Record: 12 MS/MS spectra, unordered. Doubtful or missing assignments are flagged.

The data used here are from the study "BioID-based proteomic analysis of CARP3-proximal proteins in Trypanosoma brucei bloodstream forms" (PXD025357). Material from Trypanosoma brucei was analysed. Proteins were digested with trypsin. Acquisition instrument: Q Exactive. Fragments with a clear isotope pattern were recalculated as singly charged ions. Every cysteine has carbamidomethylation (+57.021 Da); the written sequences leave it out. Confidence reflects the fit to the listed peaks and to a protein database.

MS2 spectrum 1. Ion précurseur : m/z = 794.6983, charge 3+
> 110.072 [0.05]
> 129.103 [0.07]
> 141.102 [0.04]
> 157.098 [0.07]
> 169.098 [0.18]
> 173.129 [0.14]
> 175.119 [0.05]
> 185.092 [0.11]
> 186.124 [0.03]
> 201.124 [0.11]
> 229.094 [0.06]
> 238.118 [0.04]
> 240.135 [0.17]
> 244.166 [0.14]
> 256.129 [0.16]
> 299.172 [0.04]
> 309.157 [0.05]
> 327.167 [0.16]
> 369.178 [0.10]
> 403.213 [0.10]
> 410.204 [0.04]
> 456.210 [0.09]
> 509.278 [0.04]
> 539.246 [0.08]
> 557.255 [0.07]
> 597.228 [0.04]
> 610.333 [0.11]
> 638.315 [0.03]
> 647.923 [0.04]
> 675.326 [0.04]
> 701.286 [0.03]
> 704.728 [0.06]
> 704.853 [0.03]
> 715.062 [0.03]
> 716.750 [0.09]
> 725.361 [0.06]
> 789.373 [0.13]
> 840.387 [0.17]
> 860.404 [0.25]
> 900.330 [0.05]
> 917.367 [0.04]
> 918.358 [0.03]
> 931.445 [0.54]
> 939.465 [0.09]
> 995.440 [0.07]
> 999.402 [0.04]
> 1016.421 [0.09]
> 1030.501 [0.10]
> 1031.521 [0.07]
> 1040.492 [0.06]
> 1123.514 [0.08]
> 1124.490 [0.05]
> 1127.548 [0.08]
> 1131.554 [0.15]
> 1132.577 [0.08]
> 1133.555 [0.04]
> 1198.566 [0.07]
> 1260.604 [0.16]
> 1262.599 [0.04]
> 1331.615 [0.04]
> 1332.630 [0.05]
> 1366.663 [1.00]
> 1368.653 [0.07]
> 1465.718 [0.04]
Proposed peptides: {"LSDDGSNNNVPAASTVDDTHQPK": "firm, 99%"}
Mods: none | Chemical formula: C96H152N30O41 | Monoisotopic mass: 2381.0731 Da | Precursor error: -0.0 ppm
Ion assignments: 244.166: y2 +PK, 509.278: y4 +HQ, 610.333: y5 +T, 725.361: y6 +D, 840.387: y7 +D, 939.465: y8 +V, 1040.492: y9 +T, 1127.548: y10 +S, 1198.566: y11 +A, 1366.663: y13 +PA, 1465.718: y14 +V, 201.124: b2 +LS, 917.367: b9, 1016.421: b10 +V, 129.103: y1-H2O, 675.326: y13-NH3^2+, 900.330: b9-NH3, 999.402: b10-NH3, 173.129: a2, 240.135: internal PAA, 327.167: internal PAAS, 110.072: H immonium

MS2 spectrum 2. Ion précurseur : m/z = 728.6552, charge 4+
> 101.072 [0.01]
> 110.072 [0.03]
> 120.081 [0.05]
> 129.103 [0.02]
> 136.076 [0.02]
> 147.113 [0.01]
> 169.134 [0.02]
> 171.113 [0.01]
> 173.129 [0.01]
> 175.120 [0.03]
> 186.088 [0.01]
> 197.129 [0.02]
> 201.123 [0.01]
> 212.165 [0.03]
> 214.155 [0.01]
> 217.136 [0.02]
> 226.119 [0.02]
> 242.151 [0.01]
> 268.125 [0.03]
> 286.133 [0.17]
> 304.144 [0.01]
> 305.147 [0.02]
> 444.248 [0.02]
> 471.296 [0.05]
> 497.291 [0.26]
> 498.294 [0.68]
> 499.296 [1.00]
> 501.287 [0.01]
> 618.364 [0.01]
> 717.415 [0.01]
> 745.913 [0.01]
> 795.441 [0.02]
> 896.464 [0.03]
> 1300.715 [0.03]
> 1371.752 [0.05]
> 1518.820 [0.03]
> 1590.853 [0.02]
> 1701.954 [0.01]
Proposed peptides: {"HRPVGIGVQGLADAFALLSLPFAHPEAK": "good, 90%"}
Mods: none | Chemical formula: C135H211N37O35 | Monoisotopic mass: 2910.5868 Da | Precursor error: +1.7 ppm
Ion assignments: 147.113: y1 +K, 444.248: y4 +PEA, 896.464: y8, 717.415: b7, 501.287: b10^2+ +VQG, 1300.715: b13 +LAD, 1371.752: b14 +A, 1518.820: b15 +F, 129.103: y1-H2O, 201.123: y2-NH3, 101.072: Q immonium, 110.072: H immonium, 120.081: F immonium

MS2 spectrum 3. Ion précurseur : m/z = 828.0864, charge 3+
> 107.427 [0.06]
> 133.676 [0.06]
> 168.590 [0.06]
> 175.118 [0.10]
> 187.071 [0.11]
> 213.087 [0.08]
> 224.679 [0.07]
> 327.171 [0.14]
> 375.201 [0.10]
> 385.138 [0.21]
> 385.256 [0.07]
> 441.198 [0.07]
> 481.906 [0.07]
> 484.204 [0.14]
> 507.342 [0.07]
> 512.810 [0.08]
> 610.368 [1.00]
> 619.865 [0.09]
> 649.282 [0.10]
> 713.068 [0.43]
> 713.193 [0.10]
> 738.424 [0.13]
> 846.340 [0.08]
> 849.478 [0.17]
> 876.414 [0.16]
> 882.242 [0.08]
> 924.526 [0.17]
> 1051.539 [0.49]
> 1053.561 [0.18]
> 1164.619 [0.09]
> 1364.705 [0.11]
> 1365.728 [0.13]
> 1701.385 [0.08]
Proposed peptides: {"(+42.01)-SGESVFNLIEPDVESVQPQPLR": "good, 90%"}
Mods: acetylation on the N-terminus | Chemical formula: C109H172N28O38 | Monoisotopic mass: 2481.2387 Da | Precursor error: -0.5 ppm
Ion assignments: 175.118: y1 +R, 385.256: y3 +PL, 610.368: y5 +PQ, 738.424: y6 +Q, 924.526: y8 +SV, 1053.561: y9 +E, 1364.705: y12 +PDV, 187.071: b2 +(+42.01)-SG, 649.282: b6, 876.414: b8 +NL, 385.138: b4-H2O, 484.204: b5-H2O, 213.087: internal PD, 375.201: internal FNL, 441.198: internal EPDV

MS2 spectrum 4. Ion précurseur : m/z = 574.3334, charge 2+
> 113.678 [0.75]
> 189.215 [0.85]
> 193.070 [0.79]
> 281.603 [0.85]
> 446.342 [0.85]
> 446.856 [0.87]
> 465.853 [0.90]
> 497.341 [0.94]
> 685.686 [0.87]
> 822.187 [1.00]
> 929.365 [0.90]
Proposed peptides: {"ARRLDFLEK": "tentative, 60%"}
Ion assignments: 497.341: b4

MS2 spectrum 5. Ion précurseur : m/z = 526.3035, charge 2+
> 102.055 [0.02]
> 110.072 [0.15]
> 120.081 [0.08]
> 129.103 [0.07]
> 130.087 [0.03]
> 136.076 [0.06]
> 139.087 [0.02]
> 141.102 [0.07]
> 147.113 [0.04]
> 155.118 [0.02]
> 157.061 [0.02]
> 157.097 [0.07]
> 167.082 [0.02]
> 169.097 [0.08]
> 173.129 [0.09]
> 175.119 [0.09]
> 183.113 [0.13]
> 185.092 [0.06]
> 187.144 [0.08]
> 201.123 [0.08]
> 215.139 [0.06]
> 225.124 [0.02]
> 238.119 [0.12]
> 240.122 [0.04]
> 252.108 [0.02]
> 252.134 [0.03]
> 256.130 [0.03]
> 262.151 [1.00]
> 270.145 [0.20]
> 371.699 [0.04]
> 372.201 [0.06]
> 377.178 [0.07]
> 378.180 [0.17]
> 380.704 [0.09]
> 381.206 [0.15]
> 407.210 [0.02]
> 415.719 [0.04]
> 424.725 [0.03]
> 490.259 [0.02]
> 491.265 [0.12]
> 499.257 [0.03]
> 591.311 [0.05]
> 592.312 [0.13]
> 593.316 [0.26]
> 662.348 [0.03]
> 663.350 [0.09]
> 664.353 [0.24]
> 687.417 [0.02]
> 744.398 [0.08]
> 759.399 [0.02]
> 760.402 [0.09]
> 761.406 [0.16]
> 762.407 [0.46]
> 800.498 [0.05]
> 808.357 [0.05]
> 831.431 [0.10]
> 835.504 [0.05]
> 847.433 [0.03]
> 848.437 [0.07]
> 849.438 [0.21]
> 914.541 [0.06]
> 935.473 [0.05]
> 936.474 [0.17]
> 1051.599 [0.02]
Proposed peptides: {"HNIALNTLR": "good, 90%"}
Mods: none | Chemical formula: C45H78N16O13 | Monoisotopic mass: 1050.5934 Da | Precursor error: -0.9 ppm
Ion assignments: 175.119: y1 +R, 687.417: y6, 800.498: y7 +I, 914.541: y8 +N, 252.108: b2 +HN, 663.350: b6, 1051.599: precursor, 110.072: H immonium

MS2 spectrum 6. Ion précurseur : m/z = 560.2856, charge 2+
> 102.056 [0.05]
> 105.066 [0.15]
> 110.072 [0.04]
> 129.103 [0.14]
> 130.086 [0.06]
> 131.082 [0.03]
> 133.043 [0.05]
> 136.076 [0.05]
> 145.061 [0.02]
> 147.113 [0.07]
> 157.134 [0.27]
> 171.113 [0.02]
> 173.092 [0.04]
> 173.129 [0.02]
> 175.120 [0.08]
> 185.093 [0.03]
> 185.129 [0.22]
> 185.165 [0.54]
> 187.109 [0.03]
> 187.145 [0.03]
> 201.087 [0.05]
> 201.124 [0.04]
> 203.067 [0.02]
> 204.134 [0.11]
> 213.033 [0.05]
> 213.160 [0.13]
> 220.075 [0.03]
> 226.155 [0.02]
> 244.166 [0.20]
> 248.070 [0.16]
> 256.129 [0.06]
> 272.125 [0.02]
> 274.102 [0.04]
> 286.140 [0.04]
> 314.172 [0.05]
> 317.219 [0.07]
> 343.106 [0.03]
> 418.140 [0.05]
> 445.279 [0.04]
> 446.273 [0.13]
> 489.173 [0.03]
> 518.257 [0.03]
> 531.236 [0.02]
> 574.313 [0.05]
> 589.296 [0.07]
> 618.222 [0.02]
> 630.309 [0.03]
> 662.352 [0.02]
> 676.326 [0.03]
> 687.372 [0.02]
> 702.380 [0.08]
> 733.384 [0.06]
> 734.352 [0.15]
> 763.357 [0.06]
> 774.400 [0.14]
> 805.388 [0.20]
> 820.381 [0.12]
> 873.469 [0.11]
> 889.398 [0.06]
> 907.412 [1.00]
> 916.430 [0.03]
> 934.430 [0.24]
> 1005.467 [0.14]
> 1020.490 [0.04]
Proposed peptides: {"VISGSDDASLR": "firm, 99%"}
Mods: none | Chemical formula: C45H78N14O19 | Monoisotopic mass: 1118.5568 Da | Precursor error: -0.1 ppm
Ion assignments: 175.120: y1 +R, 446.273: y4 +ASL, 676.326: y6 +DD, 763.357: y7 +S, 820.381: y8 +G, 907.412: y9 +S, 1020.490: y10 +I, 213.160: b2 +VI, 889.398: y9-H2O, 185.165: a2, 274.102: internal DAS
Likely co-fragmented peptide: LAEACEQLGK [z=2] - 147.113: y1, 185.129: b2, 204.134: y2, 314.172: b3, 317.219: y3, 445.279: y4, 734.352: y6, 805.388: y7, 934.430: y8, 1005.467: y9

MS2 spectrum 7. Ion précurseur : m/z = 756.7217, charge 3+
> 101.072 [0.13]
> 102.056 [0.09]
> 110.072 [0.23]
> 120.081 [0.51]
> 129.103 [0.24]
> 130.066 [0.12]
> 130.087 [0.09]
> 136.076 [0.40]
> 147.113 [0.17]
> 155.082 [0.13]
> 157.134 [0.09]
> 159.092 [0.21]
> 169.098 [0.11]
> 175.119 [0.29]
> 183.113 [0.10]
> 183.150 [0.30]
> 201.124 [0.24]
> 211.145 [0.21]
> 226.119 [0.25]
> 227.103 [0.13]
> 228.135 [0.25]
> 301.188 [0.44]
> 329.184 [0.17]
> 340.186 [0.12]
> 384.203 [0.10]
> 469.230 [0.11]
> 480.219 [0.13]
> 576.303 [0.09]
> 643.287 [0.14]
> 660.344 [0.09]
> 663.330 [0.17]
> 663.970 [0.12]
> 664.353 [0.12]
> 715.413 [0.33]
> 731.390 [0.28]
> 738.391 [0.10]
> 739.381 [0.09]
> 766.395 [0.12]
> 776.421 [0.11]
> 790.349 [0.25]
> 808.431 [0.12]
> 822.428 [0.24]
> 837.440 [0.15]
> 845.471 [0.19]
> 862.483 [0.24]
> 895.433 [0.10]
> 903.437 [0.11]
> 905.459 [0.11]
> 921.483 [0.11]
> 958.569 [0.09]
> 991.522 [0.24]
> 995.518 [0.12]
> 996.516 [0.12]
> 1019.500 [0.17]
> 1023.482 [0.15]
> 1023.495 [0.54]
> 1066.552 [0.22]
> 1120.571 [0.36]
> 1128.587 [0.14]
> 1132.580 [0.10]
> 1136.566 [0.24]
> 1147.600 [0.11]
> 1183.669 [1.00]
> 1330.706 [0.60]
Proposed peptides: {"FVHPEGVEQILNELSSSTPGK": "firm, 99%"}
Mods: none | Chemical formula: C100H158N26O34 | Monoisotopic mass: 2267.1434 Da | Precursor error: -0.0 ppm
Ion assignments: 147.113: y1 +K, 301.188: y3 +PG, 576.303: y6 +SST, 663.330: y7 +S, 776.421: y8 +L, 905.459: y9 +E, 1019.500: y10 +N, 1132.580: y11 +L, 384.203: b3 +FVH, 766.395: b7, 895.433: b8 +E, 1023.495: b9 +Q, 1136.566: b10 +I, 129.103: y1-H2O, 130.087: y1-NH3, 738.391: a7, 101.072: Q immonium, 102.056: E immonium, 110.072: H immonium, 120.081: F immonium

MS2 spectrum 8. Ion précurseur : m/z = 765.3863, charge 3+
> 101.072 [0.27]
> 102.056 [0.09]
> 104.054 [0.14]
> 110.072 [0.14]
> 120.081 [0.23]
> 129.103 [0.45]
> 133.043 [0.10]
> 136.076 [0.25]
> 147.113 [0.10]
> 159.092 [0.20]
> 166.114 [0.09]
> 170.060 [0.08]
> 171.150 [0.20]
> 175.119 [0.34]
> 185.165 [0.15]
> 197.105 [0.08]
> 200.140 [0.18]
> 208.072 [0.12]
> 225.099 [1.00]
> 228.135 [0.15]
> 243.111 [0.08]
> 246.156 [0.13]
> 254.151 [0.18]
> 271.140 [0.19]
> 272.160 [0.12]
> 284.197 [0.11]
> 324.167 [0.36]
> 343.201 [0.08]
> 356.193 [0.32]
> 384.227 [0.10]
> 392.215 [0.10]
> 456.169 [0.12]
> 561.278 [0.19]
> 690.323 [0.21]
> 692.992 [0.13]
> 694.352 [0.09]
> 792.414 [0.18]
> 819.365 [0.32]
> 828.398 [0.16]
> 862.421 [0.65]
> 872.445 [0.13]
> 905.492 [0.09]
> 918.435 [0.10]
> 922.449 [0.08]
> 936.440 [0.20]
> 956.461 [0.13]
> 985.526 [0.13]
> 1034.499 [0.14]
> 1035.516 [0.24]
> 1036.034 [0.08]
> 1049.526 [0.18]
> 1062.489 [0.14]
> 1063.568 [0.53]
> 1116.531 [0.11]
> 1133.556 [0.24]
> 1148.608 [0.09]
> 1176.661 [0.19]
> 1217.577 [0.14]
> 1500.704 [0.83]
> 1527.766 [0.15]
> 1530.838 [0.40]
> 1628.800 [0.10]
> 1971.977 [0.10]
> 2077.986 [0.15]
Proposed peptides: {"SHVATVAKPWNFQNSAFFSR": "good, 90%"}
Mods: none | Chemical formula: C106H152N30O28 | Monoisotopic mass: 2293.1392 Da | Precursor error: -0.9 ppm
Ion assignments: 175.119: y1 +R, 828.398: y7, 956.461: y8 +Q, 1217.577: y10 +NF, 1500.704: y12 +PW, 1628.800: y13 +K, 225.099: b2 +SH, 324.167: b3 +V, 197.105: a2, 254.151: internal VAT-H2O, 272.160: internal VAT, 343.201: internal ATVA, 101.072: Q immonium, 110.072: H immonium, 120.081: F immonium, 159.092: W immonium

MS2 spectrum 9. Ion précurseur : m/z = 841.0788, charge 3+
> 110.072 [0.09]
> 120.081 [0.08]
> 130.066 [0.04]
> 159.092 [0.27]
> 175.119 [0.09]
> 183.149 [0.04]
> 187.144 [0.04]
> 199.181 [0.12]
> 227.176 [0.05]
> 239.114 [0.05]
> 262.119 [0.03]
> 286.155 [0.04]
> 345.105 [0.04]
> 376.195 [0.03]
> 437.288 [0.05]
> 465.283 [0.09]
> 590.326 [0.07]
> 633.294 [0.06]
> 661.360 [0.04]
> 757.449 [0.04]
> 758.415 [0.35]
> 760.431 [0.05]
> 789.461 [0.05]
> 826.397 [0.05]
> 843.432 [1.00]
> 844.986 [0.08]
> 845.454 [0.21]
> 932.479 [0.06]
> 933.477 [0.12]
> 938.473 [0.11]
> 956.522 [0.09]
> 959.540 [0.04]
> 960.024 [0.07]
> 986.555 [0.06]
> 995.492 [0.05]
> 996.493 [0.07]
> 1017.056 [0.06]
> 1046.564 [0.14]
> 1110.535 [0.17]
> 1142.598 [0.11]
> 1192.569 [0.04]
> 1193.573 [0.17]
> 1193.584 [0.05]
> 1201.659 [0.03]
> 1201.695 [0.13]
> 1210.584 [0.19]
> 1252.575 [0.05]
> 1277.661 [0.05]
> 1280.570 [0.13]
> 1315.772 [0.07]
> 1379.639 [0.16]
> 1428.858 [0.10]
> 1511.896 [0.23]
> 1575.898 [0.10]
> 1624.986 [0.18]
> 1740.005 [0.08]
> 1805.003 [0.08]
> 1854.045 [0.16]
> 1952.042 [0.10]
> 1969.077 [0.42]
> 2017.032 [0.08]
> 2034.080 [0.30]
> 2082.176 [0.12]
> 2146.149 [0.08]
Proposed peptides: {"FNFSSHPYGSGVVWLPLNTAGDR": "good, 90%"}
Mods: none | Chemical formula: C116H165N31O33 | Monoisotopic mass: 2520.2186 Da | Precursor error: -1.6 ppm
Ion assignments: 175.119: y1 +R, 633.294: y6, 843.432: y8 +PL, 956.522: y9 +L, 1142.598: y10 +W, 262.119: b2 +FN, 1280.570: b12, 1379.639: b13 +V, 1252.575: a12, 110.072: H immonium, 120.081: F immonium, 159.092: W immonium

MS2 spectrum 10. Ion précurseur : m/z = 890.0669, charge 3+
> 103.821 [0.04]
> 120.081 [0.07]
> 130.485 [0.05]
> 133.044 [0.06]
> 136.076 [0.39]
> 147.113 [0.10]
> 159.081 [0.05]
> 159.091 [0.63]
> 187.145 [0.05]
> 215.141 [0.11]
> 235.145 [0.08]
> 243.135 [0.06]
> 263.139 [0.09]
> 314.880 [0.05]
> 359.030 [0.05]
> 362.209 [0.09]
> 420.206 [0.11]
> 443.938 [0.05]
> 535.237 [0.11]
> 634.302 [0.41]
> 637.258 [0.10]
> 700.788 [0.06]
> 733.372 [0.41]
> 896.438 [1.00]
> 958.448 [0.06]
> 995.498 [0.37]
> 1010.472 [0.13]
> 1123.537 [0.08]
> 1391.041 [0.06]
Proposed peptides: {"AYWPNYFDEVDCLVYVVDSADK": "good, 90%"}
Mods: only the fixed ones | Chemical formula: C123H170N26O39S | Monoisotopic mass: 2667.1839 Da | Precursor error: -1.9 ppm
Ion assignments: 147.113: y1 +K, 420.206: y4 +SAD, 535.237: y5 +D, 634.302: y6 +V, 733.372: y7 +V, 896.438: y8 +Y, 995.498: y9 +V, 235.145: internal VY-CO, 263.139: internal VY, 362.209: internal VYV, 637.258: internal PNYFD, 120.081: F immonium, 133.044: C(cam) immonium, 136.076: Y immonium, 159.091: W immonium

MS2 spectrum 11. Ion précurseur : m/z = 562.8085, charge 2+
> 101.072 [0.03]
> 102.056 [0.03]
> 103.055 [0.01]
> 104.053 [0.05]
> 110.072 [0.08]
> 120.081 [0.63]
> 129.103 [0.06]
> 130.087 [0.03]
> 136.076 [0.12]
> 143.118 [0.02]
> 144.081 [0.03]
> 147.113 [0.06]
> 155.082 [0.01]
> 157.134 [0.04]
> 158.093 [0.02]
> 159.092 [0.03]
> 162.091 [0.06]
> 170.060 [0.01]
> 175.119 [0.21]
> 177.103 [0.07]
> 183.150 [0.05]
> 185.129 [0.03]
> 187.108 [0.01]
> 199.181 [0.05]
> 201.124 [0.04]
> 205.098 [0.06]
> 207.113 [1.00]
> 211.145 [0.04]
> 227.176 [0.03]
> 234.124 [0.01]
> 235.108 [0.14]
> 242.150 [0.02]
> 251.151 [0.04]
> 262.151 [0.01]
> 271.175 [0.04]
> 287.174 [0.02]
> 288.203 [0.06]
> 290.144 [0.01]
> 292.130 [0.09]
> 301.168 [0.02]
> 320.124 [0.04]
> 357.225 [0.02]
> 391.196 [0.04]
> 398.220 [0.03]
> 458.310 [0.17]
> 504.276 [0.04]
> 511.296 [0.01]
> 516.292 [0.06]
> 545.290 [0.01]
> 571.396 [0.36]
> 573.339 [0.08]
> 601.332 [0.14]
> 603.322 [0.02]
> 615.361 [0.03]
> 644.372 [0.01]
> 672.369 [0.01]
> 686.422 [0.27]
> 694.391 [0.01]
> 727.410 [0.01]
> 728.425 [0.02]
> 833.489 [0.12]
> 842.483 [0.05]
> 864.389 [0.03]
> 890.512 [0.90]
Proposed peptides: {"SFGFDLGLLR": "firm, 99%"}
Mods: none | Chemical formula: C53H81N13O14 | Monoisotopic mass: 1123.6026 Da | Precursor error: -0.1 ppm
Ion assignments: 175.119: y1 +R, 288.203: y2 +L, 458.310: y4 +GL, 571.396: y5 +L, 686.422: y6 +D, 833.489: y7 +F, 890.512: y8 +G, 235.108: b2 +SF, 292.130: b3 +G, 158.093: y1-NH3, 271.175: y2-NH3, 207.113: a2, 177.103: internal FG-CO, 199.181: internal LL-CO, 205.098: internal FG, 227.176: internal LL, 320.124: internal GFD, 120.081: F immonium

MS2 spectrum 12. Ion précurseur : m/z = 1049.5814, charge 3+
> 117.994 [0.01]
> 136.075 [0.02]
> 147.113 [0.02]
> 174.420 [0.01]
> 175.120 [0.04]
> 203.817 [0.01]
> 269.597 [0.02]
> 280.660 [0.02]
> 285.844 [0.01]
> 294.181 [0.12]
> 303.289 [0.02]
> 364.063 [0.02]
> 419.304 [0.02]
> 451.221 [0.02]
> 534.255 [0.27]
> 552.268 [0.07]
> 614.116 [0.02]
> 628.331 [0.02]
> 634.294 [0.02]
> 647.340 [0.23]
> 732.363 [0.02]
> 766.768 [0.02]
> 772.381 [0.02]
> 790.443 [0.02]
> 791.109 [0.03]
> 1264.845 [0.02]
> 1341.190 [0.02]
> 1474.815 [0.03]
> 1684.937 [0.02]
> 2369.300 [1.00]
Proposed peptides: {"(-17.03)-QEPLTLIPPEFLTPLPPVKPAVFEPTHR": "tentative, 60%"}
Ion assignments: 175.120: y1 +R, 1474.815: y13, 1684.937: y15 +PL, 2369.300: y21, 451.221: b4, 552.268: b5 +T, 534.255: b5-H2O, 647.340: b6-H2O, 294.181: internal PPV